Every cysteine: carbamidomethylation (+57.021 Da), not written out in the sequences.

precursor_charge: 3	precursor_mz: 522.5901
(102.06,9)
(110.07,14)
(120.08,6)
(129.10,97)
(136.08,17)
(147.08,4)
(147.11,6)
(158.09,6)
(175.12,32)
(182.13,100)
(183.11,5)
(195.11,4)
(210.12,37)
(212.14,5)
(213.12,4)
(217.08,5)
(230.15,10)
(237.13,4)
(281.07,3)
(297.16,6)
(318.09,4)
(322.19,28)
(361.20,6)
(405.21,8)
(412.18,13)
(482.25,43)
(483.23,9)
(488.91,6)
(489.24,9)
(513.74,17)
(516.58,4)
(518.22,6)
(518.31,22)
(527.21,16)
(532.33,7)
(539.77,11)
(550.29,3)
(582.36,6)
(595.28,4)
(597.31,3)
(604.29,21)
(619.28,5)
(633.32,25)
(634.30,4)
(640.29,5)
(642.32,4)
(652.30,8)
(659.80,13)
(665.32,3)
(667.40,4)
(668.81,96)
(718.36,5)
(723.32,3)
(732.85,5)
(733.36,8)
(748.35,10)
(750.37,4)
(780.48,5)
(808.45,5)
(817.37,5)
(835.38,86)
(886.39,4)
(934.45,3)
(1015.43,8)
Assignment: TKEEDGREAVEFR - 0.99
Modifications: none
Formula: C65H104N20O25
Precursor mass error: +0.2 ppm
Explained intensity: 35%
Taxon: Mus musculus
Neutral mass: 1564.748 Da
Marked peaks:
imm E 102.06
imm F 120.08
y1-NH3 158.09
y1 175.12
b2-H2O 212.14
b2-NH3 213.12
b2 230.15
y2 322.19
y8^2+ 482.25
y12^3+ 488.91
y12^3+ iso1 489.24
p-H2O^3+ 516.58
y9^2+ 539.77
y4 550.29
y10-H2O^2+ 595.28
y10^2+ 604.29
y11-H2O^2+ 659.80
y11^2+ 668.81
y12^2+ 732.85
y6-NH3 733.36
y6 750.37

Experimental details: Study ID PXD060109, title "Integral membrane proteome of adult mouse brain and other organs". Derived from Mus musculus. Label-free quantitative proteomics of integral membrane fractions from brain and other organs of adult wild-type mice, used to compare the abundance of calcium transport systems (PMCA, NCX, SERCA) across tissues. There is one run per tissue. Sample details: genotype: wild type; material: spleen; extract: integral membrane fraction (carbonate-extracted); time: adult. Proteolytic enzyme: trypsin.